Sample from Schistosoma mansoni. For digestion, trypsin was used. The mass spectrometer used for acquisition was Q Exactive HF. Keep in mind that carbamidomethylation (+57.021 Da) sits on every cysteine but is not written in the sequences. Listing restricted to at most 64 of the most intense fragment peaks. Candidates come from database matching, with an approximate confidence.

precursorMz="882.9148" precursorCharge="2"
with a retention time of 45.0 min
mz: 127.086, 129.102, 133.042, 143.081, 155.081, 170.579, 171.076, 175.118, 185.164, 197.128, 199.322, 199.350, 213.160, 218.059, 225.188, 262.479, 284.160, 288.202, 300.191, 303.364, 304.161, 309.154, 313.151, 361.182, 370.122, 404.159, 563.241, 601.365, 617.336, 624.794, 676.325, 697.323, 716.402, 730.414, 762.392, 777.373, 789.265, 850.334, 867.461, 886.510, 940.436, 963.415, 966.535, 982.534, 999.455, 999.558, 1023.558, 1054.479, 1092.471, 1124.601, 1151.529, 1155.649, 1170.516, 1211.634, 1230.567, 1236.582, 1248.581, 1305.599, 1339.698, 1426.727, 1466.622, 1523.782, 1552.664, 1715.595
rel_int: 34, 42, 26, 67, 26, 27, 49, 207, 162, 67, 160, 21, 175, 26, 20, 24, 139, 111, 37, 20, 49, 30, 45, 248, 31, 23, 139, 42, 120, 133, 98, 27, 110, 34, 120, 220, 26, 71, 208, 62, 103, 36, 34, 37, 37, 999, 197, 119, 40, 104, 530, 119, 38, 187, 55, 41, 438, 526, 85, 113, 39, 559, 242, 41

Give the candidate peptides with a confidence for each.
VLSCGPPNYTLSN[Deamidated]GER
How sure: 0.98

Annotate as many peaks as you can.
GP-CO internal at 127.09, imm(C(cam)) at 133.04, GP internal at 155.08, y(1) at 175.12, a(2) at 185.16, b(2) at 213.16, CG internal at 218.06, b(3) at 300.19, y(2) at 304.16, PPN internal at 309.15, y(3) at 361.18, y(5) at 563.24, y(11)++ at 624.79, y(6) at 676.33, y(7) at 777.37, y(8) at 940.44, y(9) at 1054.48, y(10) at 1151.53, y(11)-H2O at 1230.57, y(11) at 1248.58, y(12) at 1305.60, y(14) at 1552.66

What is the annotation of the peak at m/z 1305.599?
For m/z 1305.599, the assignment is y(12): the last 12 residues (GPPNYTLSNGER), charge 1+.